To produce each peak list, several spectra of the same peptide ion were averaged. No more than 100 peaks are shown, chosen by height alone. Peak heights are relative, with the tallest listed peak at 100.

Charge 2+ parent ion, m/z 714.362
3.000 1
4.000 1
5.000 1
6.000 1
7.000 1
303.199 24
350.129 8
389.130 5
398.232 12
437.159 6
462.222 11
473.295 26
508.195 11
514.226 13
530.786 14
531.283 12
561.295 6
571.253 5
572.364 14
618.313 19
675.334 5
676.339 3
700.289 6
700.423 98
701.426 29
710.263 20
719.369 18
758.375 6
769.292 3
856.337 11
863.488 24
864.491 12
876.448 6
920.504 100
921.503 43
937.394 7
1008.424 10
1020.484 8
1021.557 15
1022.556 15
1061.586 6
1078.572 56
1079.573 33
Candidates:
1. DAYGTGYGAVAVVGK (confidence 99%)
Formula: C64H98N16O21
Share of listed intensity explained: 81%
What each peak is:
y3: 303.199
b3: 350.129
b4-H2O: 389.130
y5: 473.295
b5: 508.195
y12-H2O++: 530.786
y12-H2O++ iso1: 531.283
y6: 572.364
y8: 700.423
y8 iso1: 701.426
b7-H2O: 710.263
b9: 856.337
y9: 863.488
y9 iso1: 864.491
y10: 920.504
y10 iso1: 921.503
b10-H2O: 937.394
b11-H2O: 1008.424
y11: 1021.557
y11 iso1: 1022.556
y12: 1078.572
y12 iso1: 1079.573

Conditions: The material is from Zea mays. Precursor fragmentation: CID.